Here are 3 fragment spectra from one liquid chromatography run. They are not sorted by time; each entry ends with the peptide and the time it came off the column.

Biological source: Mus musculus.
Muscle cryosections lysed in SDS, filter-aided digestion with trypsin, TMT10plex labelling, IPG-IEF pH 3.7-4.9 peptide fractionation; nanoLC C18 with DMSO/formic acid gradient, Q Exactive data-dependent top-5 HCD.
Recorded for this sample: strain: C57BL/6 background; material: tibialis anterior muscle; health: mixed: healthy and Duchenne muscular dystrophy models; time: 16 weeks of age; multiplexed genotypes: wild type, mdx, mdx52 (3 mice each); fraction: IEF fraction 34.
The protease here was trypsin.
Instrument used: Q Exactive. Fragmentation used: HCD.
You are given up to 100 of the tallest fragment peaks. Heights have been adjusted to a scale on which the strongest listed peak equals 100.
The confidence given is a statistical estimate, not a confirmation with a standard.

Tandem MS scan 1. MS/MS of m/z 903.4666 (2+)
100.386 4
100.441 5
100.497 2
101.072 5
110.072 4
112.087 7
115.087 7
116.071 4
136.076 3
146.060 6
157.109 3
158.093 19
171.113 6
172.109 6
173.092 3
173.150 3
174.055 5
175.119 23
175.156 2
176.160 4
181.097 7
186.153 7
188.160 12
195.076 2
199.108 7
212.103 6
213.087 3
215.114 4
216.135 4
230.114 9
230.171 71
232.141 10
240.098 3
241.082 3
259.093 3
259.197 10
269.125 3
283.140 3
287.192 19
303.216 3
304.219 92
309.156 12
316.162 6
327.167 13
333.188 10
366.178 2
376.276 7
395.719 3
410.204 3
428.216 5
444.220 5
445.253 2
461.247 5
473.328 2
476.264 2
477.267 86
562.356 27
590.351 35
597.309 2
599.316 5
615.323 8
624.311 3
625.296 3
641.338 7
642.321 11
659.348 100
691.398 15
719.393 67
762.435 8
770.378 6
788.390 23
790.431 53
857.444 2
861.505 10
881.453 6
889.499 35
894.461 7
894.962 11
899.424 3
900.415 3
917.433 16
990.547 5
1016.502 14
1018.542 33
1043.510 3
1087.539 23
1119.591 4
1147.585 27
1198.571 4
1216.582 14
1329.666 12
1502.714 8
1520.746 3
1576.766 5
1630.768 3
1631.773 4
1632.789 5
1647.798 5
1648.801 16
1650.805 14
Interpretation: (tmt)-GW(kyn)LEAVEEPTQTGR (confidence 0.90)
Labelled peaks:
101.072: imm Q
112.087: imm R-NH3
157.109: y1-H2O
158.093: y1-NH3
171.113: internal AV
175.119: y1
181.097: internal PT-H2O
199.108: internal PT
212.103: internal TQ-H2O
215.114: y2-NH3
230.114: internal TQ
230.171: tag ion
232.141: y2
241.082: internal EE-H2O
259.093: internal EE
259.197: a1
287.192: b1
309.156: internal PTQ-H2O
316.162: y3-NH3
327.167: internal PTQ
333.188: y3
428.216: internal PTQT
444.220: y4-NH3
461.247: y4
477.267: b2
562.356: a3
590.351: b3
641.338: y6-H2O
642.321: y6-NH3
659.348: y6
691.398: a4
719.393: b4
762.435: a5
770.378: y7-H2O
788.390: y7
790.431: b5
861.505: a6
889.499: b6
894.461: prec-H2O^2
894.962: prec-H2O^2+i
899.424: y8-H2O
900.415: y8-NH3
917.433: y8
990.547: a7
1016.502: y9
1018.542: b7
1087.539: y10
1119.591: a8
1147.585: b8
1198.571: y11-H2O
1216.582: y11
1329.666: y12
1502.714: y13-NH3
Elution time: 46.4 minutes

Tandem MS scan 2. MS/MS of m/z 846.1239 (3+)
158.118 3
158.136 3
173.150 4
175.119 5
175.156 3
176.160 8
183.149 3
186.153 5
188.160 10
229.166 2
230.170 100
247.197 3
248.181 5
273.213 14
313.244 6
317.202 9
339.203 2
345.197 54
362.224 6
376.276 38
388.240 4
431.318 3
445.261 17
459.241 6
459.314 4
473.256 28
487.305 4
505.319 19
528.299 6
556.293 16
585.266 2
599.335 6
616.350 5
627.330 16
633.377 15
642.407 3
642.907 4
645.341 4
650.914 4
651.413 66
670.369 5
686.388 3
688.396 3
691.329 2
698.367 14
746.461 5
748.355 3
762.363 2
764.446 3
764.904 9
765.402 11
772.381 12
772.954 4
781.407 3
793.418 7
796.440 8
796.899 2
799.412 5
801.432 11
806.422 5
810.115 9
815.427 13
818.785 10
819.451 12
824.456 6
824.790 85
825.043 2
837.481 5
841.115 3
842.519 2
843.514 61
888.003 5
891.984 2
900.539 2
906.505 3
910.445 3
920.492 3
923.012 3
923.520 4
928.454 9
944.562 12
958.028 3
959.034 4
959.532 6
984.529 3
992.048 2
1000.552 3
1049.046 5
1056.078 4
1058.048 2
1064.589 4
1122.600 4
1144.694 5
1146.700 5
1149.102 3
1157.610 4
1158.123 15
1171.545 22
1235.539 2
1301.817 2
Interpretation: (tmt)-DQM(ox)AATEQDK(tmt)TPLQQ(deam)K(tmt) (confidence 0.99)
Labelled peaks:
230.170: tag ion
317.202: a1
339.203: internal PLQ
345.197: b1
376.276: y1
445.261: a2
473.256: b2
487.305: y2-H2O
505.319: y2
556.293: b3-CH4SO
616.350: y3-NH3
627.330: b4-CH4SO
633.377: y3
642.407: y7-H2O^2
642.907: y7-H2O^2+i
651.413: y7^2
691.329: b4
698.367: b5-CH4SO
746.461: y4
762.363: b5
764.446: y9-NH3^2
772.954: y9^2
796.899: b10^2
799.412: b6-CH4SO
824.790: prec-CH4SO^3
837.481: y10^2
843.514: y5
888.003: y11^2
923.520: y12^2
928.454: b7-CH4SO
944.562: y6
959.034: y13^2
959.532: y13^2+i
1171.545: b9-CH4SO
1235.539: b9
1301.817: y7
Elution time: 30.8 minutes

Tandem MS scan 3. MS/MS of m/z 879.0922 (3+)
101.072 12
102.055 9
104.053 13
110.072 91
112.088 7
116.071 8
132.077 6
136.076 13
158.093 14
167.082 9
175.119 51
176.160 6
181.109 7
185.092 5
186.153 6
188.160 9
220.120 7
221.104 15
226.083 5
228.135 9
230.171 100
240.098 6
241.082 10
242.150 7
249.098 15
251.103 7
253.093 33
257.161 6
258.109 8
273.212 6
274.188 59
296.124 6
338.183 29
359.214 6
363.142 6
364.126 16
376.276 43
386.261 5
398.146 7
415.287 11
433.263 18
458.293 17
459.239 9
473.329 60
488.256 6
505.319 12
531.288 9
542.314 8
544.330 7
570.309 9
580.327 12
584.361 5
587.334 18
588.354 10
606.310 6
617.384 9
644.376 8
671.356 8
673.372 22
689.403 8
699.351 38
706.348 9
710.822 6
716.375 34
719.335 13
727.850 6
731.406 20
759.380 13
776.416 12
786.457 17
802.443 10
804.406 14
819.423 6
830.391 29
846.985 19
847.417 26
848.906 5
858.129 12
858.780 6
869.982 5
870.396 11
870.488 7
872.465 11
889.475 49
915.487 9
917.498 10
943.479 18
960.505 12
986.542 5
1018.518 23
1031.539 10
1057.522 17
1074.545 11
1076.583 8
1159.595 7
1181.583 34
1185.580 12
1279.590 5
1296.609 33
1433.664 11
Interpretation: (tmt)-K(succ)EEMLNQHDYESASLQEVR (confidence 0.90)
Labelled peaks:
101.072: imm Q
102.055: imm E
104.053: imm M
110.072: imm H
112.088: imm R-NH3
136.076: imm Y
158.093: y1-NH3
175.119: y1
228.135: internal LN
230.171: tag ion
240.098: internal QE-H2O
242.150: internal LQ
253.093: internal HD
257.161: y2-NH3
258.109: internal QE
274.188: y2
531.288: y4
587.334: b2
644.376: y5
699.351: b3-NH3
716.375: b3
719.335: b9-NH3^2
727.850: b9^2
731.406: y6
802.443: y7
830.391: b4-NH3
847.417: b4
889.475: y8
943.479: b5-NH3
960.505: b5
1018.518: y9
1057.522: b6-NH3
1074.545: b6
1181.583: y10
1185.580: b7-NH3
1279.590: y11-NH3
1296.609: y11
1433.664: y12
Elution time: 40.6 minutes